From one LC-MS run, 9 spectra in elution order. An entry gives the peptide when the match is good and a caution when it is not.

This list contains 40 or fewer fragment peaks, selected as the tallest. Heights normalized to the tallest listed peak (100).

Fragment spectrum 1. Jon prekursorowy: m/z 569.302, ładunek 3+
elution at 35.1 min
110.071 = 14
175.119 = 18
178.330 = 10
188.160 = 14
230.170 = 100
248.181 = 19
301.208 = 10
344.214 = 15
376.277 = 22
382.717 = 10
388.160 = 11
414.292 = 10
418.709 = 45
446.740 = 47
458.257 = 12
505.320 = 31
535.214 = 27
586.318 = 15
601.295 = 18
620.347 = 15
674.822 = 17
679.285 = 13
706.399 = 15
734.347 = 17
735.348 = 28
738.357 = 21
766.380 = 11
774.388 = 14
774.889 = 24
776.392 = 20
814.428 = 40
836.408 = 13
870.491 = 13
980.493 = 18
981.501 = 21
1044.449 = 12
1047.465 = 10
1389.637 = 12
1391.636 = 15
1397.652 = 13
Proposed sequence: [TMT6plex]-NNQIDHIDEK[TMT6plex] + a sodium ion in place of a proton (+21.982 Da) (site open) (0.90)
Protein: Lumican (LUM, P51884)
Taxon: Homo sapiens
Fragment assignments:
376.28: y1 +K[TMT6plex]
505.32: y2 +E
620.35: y3 +D
870.49: y5 +HI
344.21: b1 +[TMT6plex]-N
458.26: b2 +N
586.32: b3 +Q
836.41: b5 +ID[Cation:Na]
601.30: b8^2 +HID
388.16: internal ID[Cation:Na]H
110.07: imm(H)
230.17: intact tag

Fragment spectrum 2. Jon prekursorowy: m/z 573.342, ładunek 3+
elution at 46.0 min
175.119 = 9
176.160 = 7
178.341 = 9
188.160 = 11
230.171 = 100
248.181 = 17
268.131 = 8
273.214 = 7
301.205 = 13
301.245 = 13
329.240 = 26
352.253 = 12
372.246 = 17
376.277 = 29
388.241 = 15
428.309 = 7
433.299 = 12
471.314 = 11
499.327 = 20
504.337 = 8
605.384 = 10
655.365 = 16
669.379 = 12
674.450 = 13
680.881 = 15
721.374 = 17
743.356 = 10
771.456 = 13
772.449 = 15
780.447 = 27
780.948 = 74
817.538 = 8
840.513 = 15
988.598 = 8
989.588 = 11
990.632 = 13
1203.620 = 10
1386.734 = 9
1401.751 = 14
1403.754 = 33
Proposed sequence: [TMT6plex]-AAAYDK[TMT6plex]LEK[TMT6plex] with a sodium ion in place of a proton (+21.982 Da) (unlocalised) (0.40)
Fragment assignments:
376.28: y1 +K[TMT6plex]
301.21: b1 +[TMT6plex]-A
372.25: b2 +A
743.36: b5 +AYD[Cation:Na]
273.21: a1
230.17: intact tag

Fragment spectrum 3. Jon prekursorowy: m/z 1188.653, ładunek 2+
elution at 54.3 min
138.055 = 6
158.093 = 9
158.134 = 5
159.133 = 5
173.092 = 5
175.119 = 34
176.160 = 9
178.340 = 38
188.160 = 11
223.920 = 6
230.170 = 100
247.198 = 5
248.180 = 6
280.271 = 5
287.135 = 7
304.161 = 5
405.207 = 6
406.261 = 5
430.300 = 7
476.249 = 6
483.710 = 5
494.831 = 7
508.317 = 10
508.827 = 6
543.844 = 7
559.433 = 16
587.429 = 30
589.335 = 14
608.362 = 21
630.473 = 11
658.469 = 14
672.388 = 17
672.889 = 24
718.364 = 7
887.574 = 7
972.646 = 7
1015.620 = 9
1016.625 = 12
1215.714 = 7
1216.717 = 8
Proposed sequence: [TMT6plex]-K[TMT6plex]ATQQAEQLSNELATER at M+1 (0.98)
Calculated mass: 2374.2858 Da
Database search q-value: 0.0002
Protein: Myosin-11 (MYH11, P35749)
Taxon: Homo sapiens
Fragment assignments:
175.12: y1 +R
304.16: y2 +E
405.21: y3 +T
476.25: y4 +A
589.34: y5 +L
718.36: y6 +E
587.43: b1 +[TMT6plex]-K[TMT6plex]
658.47: b2 +A
887.57: b4 +TQ
1015.62: b5 +Q
1215.71: b7 +AE
672.39: b8^2 +Q
158.09: y1-NH3
287.14: y2-NH3
559.43: a1
630.47: a2
230.17: intact tag
672.89: b8^2+i
1016.63: b5+i
1216.72: b7+i

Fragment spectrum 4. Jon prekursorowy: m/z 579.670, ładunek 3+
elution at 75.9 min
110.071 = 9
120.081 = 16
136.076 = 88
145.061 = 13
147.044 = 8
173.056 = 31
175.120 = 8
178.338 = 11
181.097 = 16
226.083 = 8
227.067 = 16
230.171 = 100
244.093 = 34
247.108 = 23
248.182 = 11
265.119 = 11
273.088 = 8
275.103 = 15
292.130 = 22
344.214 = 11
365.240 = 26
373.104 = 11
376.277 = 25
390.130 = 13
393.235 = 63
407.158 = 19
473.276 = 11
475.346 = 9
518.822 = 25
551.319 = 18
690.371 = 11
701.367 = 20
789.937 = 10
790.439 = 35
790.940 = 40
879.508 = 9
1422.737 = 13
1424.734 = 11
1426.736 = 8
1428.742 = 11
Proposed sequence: unknown

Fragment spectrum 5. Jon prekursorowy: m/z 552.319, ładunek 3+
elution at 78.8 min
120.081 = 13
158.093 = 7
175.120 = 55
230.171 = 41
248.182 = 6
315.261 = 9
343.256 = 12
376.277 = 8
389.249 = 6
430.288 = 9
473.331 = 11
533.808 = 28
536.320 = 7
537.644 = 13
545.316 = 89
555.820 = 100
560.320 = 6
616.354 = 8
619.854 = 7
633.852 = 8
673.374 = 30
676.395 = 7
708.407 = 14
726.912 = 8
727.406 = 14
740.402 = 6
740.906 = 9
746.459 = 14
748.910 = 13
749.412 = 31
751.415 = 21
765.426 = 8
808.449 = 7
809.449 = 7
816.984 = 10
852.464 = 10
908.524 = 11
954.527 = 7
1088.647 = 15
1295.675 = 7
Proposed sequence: unidentified

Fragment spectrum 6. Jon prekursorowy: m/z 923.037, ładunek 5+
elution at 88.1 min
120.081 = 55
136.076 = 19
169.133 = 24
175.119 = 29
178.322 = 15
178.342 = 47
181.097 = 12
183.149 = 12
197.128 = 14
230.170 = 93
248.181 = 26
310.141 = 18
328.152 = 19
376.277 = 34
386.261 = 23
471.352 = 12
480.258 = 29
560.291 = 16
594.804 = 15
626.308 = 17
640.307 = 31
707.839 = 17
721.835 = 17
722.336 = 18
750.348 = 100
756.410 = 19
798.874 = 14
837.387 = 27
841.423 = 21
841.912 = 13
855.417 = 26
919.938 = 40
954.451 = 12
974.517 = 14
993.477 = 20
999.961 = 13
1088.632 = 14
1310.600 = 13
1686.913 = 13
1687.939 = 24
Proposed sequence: [TMT6plex]-DK[TMT6plex]C[Carbamidomethyl]PC[Carbamidomethyl]C[Carbamidomethyl]YGPLEC[Carbamidomethyl]PVFPTELAFALDTSEGVNQDTFGR at M+2 (0.90)
Calculated mass: 4608.1475 Da
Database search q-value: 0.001
Protein: Collagen alpha-3(VI) chain (COL6A3, P12111)
Taxon: Homo sapiens
Fragment assignments:
175.12: y1 +R
480.26: y4 +TFG
837.39: y7 +NQD
993.48: y9 +GV
1310.60: y12 +TSE
560.29: b5^2
640.31: b6^2 +C[Carbamidomethyl]
721.84: b7^2 +Y
750.35: b8^2 +G
798.87: b9^2 +P
855.42: b10^2 +L
919.94: b11^2 +E
999.96: b12^2 +C[Carbamidomethyl]
169.13: internal PV-CO
197.13: internal PV
310.14: internal PTE-H2O
328.15: internal PTE
120.08: imm(F)
136.08: imm(Y)
230.17: intact tag
722.34: b7^2+i

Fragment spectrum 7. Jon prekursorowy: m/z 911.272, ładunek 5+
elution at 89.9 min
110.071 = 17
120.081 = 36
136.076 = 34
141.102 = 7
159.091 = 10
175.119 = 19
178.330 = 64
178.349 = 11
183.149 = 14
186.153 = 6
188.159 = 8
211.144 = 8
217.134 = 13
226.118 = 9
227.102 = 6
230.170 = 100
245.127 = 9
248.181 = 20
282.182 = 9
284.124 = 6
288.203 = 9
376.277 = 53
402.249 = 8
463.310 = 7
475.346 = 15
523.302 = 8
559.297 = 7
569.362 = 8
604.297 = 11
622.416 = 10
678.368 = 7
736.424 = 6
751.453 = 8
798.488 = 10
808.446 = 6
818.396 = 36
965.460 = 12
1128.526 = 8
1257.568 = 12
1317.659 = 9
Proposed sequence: [TMT6plex]-MNEVDFYEPFMDEPIAIPNK[TMT6plex]PYTEEELVEFVK[TMT6plex] at M+2 (0.85)
Calculated mass: 4549.2933 Da
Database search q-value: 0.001
Protein: Calsequestrin-2 (CASQ2, O14958)
Taxon: Homo sapiens
Fragment assignments:
376.28: y1 +K[TMT6plex]
475.35: y2 +V
622.42: y3 +F
751.45: y4 +E
604.30: b3 +[TMT6plex]-MNE
818.40: b5 +VD
965.46: b6 +F
1128.53: b7 +Y
1257.57: b8 +E
282.18: internal PIA
569.36: internal PNK[TMT6plex]
120.08: imm(F)
136.08: imm(Y)
230.17: intact tag

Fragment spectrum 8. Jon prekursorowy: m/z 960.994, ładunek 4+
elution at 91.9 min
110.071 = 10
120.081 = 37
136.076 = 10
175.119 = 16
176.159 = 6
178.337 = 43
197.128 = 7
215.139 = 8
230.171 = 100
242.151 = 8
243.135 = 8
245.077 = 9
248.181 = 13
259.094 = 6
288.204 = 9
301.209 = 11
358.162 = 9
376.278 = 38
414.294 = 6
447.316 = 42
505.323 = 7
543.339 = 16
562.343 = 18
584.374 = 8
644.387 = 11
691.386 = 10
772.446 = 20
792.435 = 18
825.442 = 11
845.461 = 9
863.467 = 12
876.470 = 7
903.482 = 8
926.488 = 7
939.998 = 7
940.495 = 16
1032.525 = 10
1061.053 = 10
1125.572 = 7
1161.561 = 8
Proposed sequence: [TMT6plex]-ALETQMEEMK[TMT6plex]TQLEELEDELQATEDAK[TMT6plex] at M+1 (0.98)
Calculated mass: 3838.9313 Da
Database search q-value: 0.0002
Protein: Myosin-11 (MYH11, P35749)
Taxon: Homo sapiens
Fragment assignments:
376.28: y1 +K[TMT6plex]
447.32: y2 +A
562.34: y3 +D
691.39: y4 +E
792.44: y5 +T
863.47: y6 +A
301.21: b1 +[TMT6plex]-A
414.29: b2 +L
543.34: b3 +E
644.39: b4 +T
772.45: b5 +Q
903.48: b6 +M
1032.53: b7 +E
1161.56: b8 +E
825.44: b10^2 +MK[TMT6plex]
940.00: b12^2 +TQ
1061.05: b14^2 +LE
1125.57: b15^2 +E
845.46: y6-H2O
215.14: internal LE-CO
242.15: internal QL
243.14: internal LE
245.08: internal ED
259.09: internal EE
358.16: internal LED
230.17: intact tag
940.50: b12^2+i

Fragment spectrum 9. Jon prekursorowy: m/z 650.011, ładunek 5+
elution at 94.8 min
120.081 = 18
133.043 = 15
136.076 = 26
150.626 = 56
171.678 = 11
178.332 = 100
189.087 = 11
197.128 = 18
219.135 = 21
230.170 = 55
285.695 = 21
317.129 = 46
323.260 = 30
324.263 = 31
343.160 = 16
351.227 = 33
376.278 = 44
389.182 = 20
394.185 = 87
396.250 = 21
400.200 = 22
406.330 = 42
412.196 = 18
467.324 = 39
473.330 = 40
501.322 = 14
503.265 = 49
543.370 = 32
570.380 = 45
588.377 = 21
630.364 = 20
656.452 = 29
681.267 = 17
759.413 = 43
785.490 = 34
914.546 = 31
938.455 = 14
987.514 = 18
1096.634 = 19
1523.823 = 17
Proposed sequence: [TMT6plex]-LSLLEELSLAENQLLK[TMT6plex]LPVLPPK[TMT6plex] at M+1 (0.90)
Calculated mass: 3244.0030 Da
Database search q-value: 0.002
Protein: Mimecan (OGN, P20774)
Taxon: Homo sapiens
Fragment assignments:
376.28: y1 +K[TMT6plex]
473.33: y2 +P
570.38: y3 +P
285.70: y3^2
543.37: b3 +[TMT6plex]-LSL
656.45: b4 +L
785.49: b5 +E
914.55: b6 +E
1096.63: b8-H2O
1523.82: b12-H2O
230.17: intact tag

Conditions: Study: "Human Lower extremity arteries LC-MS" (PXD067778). Taxonomy: Homo sapiens. Sample conditions: material: lower extremity artery. The digesting enzyme was trypsin. Run on TripleTOF 5600, fragmented with HCD.